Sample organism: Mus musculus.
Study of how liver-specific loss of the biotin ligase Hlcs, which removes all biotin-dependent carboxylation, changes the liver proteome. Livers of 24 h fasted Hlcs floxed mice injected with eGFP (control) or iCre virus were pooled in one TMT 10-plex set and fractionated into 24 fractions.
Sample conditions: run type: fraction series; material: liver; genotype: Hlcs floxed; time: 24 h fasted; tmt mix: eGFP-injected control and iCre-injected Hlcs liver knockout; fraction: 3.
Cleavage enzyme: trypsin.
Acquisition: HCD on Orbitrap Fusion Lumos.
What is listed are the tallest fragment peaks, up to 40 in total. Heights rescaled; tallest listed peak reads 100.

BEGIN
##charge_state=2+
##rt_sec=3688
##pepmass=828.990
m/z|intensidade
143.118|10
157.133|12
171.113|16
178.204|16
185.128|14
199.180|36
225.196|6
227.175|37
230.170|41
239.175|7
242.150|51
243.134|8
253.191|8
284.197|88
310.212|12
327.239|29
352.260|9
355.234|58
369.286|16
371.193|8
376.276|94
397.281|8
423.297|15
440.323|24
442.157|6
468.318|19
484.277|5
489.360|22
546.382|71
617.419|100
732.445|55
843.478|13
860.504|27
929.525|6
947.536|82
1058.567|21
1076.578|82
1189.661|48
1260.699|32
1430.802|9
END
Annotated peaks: 376.276 [y1]; 489.360 [y2]; 546.382 [y3]; 617.419 [y4]; 732.445 [y5]; 860.504 [y6]; 947.536 [y7]; 1076.578 [y8]; 1189.661 [y9]; 1260.699 [y10]; 1430.802 [y12]; 227.175 [b2]; 284.197 [b3]; 397.281 [b4]; 468.318 [b5]; 843.478 [y6-NH3]; 929.525 [y7-H2O]; 1058.567 [y8-H2O]; 199.180 [a2]; 369.286 [a4]; 440.323 [a5]; 143.118 [internal LG-CO]; 157.133 [internal LA-CO]; 171.113 [internal LG]; 185.128 [internal LA]; 242.150 [internal GLA]; 243.134 [internal IE]; 355.234 [internal LGLA]; 230.170 [intact tag]
Potential peptides:
1. ILGLAIESQDAGIK[+229.1629], firm
PTMs: a TMT 6/10/11-plex tag on K14
Molecular formula: C71[13C]4H130N17[15N]O23
Calculated monoisotopic mass: 1655.9661 Da
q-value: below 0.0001
From protein: Synaptosomal-associated protein 23 (Snap23, O09044)
Protein positions: 27-40
Observed mass: 1655.965 Da